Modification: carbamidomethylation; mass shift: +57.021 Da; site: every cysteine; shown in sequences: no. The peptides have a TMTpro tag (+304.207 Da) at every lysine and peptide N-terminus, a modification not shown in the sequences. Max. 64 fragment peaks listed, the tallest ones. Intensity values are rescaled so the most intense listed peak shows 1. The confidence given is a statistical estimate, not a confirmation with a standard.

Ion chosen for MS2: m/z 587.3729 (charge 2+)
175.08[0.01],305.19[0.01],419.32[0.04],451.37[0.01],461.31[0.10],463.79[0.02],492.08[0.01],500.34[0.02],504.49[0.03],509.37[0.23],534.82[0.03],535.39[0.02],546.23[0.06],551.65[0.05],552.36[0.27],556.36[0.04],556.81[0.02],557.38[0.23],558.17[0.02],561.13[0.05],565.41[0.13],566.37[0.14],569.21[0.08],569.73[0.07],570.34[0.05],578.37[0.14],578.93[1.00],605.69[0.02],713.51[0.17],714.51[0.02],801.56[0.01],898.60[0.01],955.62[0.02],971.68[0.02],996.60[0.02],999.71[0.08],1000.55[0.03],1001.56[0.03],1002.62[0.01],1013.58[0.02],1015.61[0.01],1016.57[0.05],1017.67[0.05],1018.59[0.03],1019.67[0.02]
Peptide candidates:
1. RPIINTR	75%
Identified fragments: y6 (713.51), b1 (461.31), b5 (898.60), b6 (999.71), prec-18(2+) (578.37), y6 13C (714.51), b6 13C (1000.55)

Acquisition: This one is from Streptomyces formicae. The sample: material: whole-cell biomass; medium: SFM agar; time: 5 days growth. Digestion: trypsin. Note that the data were acquired on Orbitrap Eclipse with CID fragmentation. The fragment scans are low resolution (about ±0.5 m/z).